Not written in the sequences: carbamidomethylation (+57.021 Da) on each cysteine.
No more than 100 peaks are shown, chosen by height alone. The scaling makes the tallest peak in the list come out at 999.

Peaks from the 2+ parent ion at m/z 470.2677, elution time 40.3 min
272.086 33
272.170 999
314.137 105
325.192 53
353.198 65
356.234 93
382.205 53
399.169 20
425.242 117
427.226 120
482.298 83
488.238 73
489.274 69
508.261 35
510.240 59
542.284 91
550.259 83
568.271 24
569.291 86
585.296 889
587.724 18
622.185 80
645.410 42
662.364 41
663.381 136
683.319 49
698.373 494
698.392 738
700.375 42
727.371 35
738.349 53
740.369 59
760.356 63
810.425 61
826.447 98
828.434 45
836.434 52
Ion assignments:
| m/z | ion |
|---|---|
| 272.170 | y2 |
| 488.238 | y4 |
| 568.271 | y5-NH3 |
| 585.296 | y5 |
| 698.392 | y6 |
| 826.447 | y7 |
Top candidate: LQLPTDPR
Match probability: 0.99
Modifications: none
Chemical formula: C41H70N12O13
Calculated monoisotopic mass: 938.5185 Da
Share of listed intensity explained: 54%
Bond coverage: 5 of 7
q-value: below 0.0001

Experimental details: Sampled organism(s): Flavobacterium johnsoniae. Sample conditions: medium: CYE medium. Proteolysis: trypsin. Instrument for these spectra: timsTOF Pro.